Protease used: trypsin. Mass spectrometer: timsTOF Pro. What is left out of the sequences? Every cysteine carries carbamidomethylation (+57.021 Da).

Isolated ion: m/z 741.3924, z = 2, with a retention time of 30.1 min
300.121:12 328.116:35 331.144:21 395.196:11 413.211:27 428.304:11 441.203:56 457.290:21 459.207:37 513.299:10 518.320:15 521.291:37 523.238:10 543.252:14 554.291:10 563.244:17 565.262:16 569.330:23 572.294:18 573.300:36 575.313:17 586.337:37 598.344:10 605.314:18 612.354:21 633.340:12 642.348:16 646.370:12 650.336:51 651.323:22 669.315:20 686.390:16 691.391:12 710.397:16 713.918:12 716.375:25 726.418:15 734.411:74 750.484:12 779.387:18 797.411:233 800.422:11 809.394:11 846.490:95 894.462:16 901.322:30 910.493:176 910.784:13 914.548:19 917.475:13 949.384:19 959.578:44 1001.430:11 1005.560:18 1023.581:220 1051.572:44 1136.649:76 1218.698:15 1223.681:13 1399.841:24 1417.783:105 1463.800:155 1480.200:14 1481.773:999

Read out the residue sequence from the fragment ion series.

Neutral mass 1480.770 Da (precursor m/z 741.3924, 2+).

y series | from C-terminus | start H2O + H+ (19.018):
y? 521.291: +502.273 = a gap, left open
y? 650.336: +129.045 = E
y? 797.411: +147.075 = F
y? 910.493: +113.082 = L/I
y? 1023.581: +113.088 = L/I
y? 1136.649: +113.068 = L/I
y? 1223.681: +87.032 = S
Interval from the last y ion to the full peptide (MH+): 258.10 = maybe E + E

b ladder, read from the N-terminal end, beginning with a proton (1.007):
b? 459.207: +458.200 = a gap, left open
b? 572.294: +113.087 = L/I

That gives {258.10}SLLLFE{502.273}; these steps do not settle the rest. Read L as L or I.

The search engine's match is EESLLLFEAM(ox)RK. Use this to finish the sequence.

The gap of 258.10 is EE, calculated 258.085.
The gap of 502.273 is AM(ox)RK, calculated 502.269.
Whole peptide: calculated 1480.760 Da, measured 1480.770.

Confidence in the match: near certain, 99%
Interpreted peaks: precursor 1481.773, y(6) 797.411, y(8) 1023.581, y(7) 910.493, y(7)-CH4SO 846.490, y(9) 1136.649, b(4)-H2O 441.203, y(5) 650.336, y(8)-CH4SO 959.578, y(4) 521.291, b(4) 459.207, y(5)-CH4SO 586.337, b(3)-H2O 328.116, y(10)++ 612.354, y(4)-CH4SO 457.290, b(5) 572.294, y(8)-H2O 1005.560, y(6)-H2O 779.387, y(10) 1223.681, b(5)-H2O 554.291